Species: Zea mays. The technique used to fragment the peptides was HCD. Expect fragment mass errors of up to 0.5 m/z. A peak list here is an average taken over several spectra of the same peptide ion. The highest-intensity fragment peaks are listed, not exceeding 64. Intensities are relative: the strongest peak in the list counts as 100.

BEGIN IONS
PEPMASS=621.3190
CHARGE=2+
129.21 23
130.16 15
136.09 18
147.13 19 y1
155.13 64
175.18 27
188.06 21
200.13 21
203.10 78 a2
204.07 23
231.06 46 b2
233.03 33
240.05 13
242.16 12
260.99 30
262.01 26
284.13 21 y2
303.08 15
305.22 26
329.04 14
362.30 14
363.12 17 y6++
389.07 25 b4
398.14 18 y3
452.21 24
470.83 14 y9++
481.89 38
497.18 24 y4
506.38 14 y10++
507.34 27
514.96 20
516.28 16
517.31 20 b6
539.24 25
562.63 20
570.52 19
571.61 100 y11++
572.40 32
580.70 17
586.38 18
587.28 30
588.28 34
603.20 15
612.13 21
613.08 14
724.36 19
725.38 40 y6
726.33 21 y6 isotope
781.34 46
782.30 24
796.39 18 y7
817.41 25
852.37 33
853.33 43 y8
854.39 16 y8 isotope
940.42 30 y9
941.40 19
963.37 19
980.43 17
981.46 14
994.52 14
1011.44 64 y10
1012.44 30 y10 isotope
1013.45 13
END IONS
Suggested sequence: VMASGAIDVNHK [0.99]
Mods: none
Cleavages seen: 10 of 11
Residues the ladder does not order: I7-D8